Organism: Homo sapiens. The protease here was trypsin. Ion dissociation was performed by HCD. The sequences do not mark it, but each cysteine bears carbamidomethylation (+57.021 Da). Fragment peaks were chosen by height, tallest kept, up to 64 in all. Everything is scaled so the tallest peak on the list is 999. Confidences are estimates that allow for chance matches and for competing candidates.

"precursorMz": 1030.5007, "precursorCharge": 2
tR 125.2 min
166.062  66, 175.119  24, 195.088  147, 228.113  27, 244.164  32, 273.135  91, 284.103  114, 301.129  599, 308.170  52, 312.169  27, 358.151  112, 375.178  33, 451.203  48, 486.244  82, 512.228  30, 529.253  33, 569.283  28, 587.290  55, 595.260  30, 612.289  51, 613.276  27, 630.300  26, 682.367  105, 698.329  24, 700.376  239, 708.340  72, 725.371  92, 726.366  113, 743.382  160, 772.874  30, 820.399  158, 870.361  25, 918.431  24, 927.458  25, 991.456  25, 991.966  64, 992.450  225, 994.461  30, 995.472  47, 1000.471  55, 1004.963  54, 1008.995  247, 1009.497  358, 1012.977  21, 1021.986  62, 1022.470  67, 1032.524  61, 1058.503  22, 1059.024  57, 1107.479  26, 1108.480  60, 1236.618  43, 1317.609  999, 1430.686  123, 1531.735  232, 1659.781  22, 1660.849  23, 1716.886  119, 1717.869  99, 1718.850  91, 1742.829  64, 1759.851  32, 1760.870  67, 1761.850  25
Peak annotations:
y1	175.119
internal-HG	195.088
b4-NH3	512.228
b4	529.253
b5-H2O	612.289
b5-NH3	613.276
b5	630.300
b6-H2O	725.371
b6-NH3	726.366
b6	743.382
y6	820.399
y16²⁺	927.458
y8	992.450
prec-NH3²⁺	1021.986
y9	1107.479
y11	1317.609
y12	1430.686
y13	1531.735
Proposed peptide: [+43.0058]-YHGKTIPIDGDFFSYTR, likely, 75%; alternatively YHGK[+43.0058]TIPIDGDFFSYTR, long shot, 25%
The fragments leave the site open.
Organism: Homo sapiens